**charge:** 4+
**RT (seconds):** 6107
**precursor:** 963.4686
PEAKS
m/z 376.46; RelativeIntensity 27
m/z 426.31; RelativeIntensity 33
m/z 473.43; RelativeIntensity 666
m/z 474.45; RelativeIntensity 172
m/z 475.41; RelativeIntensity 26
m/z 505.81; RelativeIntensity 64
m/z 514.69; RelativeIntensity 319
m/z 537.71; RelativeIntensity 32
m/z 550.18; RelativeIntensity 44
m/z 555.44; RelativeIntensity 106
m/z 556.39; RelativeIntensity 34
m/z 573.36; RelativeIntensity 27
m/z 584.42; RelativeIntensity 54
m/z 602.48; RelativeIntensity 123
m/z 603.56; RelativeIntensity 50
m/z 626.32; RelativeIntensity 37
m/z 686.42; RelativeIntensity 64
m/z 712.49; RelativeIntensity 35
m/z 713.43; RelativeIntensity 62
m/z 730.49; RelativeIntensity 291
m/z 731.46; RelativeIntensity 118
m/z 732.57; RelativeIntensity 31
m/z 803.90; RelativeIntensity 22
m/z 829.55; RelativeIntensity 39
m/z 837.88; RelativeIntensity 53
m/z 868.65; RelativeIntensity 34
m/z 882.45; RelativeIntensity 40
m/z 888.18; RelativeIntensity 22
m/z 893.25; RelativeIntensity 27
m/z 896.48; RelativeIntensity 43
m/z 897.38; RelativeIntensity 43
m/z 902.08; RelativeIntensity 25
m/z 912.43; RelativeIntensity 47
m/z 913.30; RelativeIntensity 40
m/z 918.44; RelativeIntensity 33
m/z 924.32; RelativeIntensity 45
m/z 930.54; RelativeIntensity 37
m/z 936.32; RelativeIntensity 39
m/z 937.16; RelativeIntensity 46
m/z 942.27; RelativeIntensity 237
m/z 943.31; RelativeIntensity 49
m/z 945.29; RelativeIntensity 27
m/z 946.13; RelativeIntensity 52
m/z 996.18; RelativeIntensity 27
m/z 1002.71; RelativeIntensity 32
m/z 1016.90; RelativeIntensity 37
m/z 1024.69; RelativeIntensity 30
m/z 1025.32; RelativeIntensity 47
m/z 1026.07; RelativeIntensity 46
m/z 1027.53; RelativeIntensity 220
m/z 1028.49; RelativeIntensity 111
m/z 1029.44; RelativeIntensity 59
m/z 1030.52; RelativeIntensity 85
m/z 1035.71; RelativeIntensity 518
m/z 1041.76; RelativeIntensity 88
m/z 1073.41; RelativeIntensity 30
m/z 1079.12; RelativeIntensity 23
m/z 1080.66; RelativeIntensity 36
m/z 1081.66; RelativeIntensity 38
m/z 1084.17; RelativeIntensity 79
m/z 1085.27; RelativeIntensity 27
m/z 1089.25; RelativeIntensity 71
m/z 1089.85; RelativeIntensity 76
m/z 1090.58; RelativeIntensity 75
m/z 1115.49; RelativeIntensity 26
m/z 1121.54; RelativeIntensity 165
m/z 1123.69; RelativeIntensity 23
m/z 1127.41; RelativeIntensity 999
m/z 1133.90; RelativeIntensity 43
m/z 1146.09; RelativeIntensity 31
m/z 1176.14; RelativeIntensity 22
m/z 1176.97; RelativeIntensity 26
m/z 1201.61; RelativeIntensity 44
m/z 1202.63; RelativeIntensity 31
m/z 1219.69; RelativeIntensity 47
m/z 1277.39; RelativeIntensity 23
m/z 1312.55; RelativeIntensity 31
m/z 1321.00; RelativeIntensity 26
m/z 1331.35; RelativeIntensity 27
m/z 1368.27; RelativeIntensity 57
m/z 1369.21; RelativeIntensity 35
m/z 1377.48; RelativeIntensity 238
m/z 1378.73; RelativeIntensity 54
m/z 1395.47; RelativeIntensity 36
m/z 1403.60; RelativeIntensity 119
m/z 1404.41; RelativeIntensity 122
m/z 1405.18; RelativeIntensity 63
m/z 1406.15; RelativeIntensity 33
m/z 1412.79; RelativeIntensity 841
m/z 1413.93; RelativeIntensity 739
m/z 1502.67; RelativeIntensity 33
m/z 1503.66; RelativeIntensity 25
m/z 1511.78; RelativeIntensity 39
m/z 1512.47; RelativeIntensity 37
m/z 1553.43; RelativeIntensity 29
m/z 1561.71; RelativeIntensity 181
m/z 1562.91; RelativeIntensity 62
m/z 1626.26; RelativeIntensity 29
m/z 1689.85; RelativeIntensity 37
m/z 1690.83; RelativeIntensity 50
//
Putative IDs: {"SEMENQEQIEESK[TMT6plex]EQESSSGGSLAPTVQEPK[TMT6plex]": "99%"}
Modified residues: a TMT 6/10/11-plex tag on K13 and a TMT 6/10/11-plex tag on K31
Formula: C153[13C]8H262N40[15N]2O64S
Monoisotopic mass: 3849.8468 Da
Backbone bonds with an ion: 10 of 30
Protein: Protein disulfide-isomerase TMX3 (Tmx3, Q8BXZ1)
Species: Mus musculus
Order not fixed by the main ion series: S1-K13, E14-Q15, E16-L23
Fragment annotation: 1412.79 [y(12) or b(24)++] | 473.43 [y(2)] | 514.69 [y(7)++] | 730.49 [y(4)] | 1377.48 [b(23)++] | 1027.53 [y(7)] | 1561.71 [b(27)++] | 474.45 [y(2) isotope] | 602.48 [y(3)] | 1403.60 [b(24)-H2O++] | 731.46 [y(4) isotope] | 1028.49 [y(7) isotope] | 1030.52 [y(18)++] | 584.42 [y(3)-H2O] | 603.56 [y(3) isotope] | 1511.78 [b(26)++] | 829.55 [y(5)] | 930.54 [y(6)] | 1689.85 [b(29)++] | 712.49 [y(4)-H2O] | 376.46 [y(1)] | 902.08 [y(16)++]

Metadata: Sample from Mus musculus. Recorded for this sample: strain: C2C12; material: myoblast cells; treatment: APEX-galectin-1 proximity labeling; extract: streptavidin enrichment of biotinylated proteins. Protease: trypsin. MS2 spectra: CID, acquired on Orbitrap Fusion. MS2 resolution: low (0.5 m/z tolerance).